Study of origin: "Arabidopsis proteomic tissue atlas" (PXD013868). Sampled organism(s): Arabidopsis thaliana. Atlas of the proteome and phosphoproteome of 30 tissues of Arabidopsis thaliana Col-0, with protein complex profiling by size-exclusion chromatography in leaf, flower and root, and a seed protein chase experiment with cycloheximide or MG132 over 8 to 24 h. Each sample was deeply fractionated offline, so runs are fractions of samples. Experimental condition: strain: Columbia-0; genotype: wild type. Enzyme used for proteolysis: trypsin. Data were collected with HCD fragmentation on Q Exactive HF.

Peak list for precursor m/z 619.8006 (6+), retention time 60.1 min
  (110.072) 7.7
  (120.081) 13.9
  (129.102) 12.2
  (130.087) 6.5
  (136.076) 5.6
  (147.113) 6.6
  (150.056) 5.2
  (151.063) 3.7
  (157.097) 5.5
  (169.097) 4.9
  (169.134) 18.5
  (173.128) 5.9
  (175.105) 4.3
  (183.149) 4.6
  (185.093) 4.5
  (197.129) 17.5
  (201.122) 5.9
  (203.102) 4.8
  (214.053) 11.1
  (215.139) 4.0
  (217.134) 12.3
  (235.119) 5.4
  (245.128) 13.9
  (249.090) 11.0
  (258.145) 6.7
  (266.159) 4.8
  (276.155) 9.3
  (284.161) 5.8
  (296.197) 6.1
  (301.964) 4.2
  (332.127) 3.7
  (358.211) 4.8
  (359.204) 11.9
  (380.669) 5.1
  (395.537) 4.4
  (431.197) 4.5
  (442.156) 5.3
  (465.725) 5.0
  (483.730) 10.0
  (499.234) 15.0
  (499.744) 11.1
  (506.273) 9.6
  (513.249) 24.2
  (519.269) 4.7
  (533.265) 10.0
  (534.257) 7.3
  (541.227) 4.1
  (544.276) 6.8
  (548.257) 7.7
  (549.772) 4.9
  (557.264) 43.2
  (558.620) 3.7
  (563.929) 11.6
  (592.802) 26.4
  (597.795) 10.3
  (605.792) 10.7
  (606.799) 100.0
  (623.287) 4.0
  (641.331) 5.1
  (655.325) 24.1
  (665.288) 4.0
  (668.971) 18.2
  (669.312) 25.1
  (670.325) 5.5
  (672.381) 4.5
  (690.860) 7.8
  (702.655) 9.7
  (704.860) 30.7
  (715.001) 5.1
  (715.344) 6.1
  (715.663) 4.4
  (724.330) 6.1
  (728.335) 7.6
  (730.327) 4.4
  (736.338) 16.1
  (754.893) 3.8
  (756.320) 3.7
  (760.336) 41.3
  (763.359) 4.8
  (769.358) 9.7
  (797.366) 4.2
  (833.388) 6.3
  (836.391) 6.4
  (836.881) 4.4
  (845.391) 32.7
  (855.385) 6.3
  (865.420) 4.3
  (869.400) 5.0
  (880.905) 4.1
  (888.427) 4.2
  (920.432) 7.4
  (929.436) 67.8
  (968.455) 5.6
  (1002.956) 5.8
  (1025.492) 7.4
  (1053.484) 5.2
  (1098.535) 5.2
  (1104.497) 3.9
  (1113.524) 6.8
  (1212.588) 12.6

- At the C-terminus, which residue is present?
  Lysine, symbol K.

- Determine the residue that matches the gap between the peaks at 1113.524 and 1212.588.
  The separation is 99.064, consistent with valine (V) at residue mass 99.068.

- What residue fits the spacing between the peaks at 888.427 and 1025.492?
  The gap comes to 137.065. The residue that fits is histidine (H), residue mass 137.059.

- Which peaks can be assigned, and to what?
  147.113 y1
276.155 y2
203.102 y3^2
760.336 y6
380.669 y6^2
888.427 y7
1025.492 y8
513.249 y8^2
728.335 y12^2
845.391 y14^2
563.929 y14^3
880.905 y15^2
929.436 y16^2
1002.956 y17^2
668.971 y17^3
1053.484 y18^2
702.655 y18^3
736.338 y19^3
769.358 y20^3
245.128 b2
358.211 b3
544.276 b5
1113.524 b11
557.264 b11^2
1212.588 b12
606.799 b12^2
655.325 b13^2
704.860 b14^2
129.102 y1-H2O
130.087 y1-NH3
258.145 y2-H2O
836.391 y14-H2O^2
836.881 y14-NH3^2
548.257 b11-H2O^2
597.795 b12-H2O^2
217.134 a2
169.097 int PA
169.134 int VP-CO
173.128 int VT-CO
197.129 int VP
201.122 int VT
235.119 int PH
249.090 int TM[Oxidation]
266.159 int HK
296.197 int VPV
442.156 int PGGDD
541.227 int PGGDDV
665.288 int PHSVED
110.072 immonium H
120.081 immonium F

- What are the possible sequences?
  FPLGEKPGGDDVPVVTTM[Oxidation]PAPHSVEDHKPEEEEK
Match confidence: 99%

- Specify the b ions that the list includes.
  b2, b3, b5, b11, b12, b13 and b14.

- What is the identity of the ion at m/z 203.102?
  mz=203.102; ion=y3^2; description=the last 3 residues (EEK), charge 2+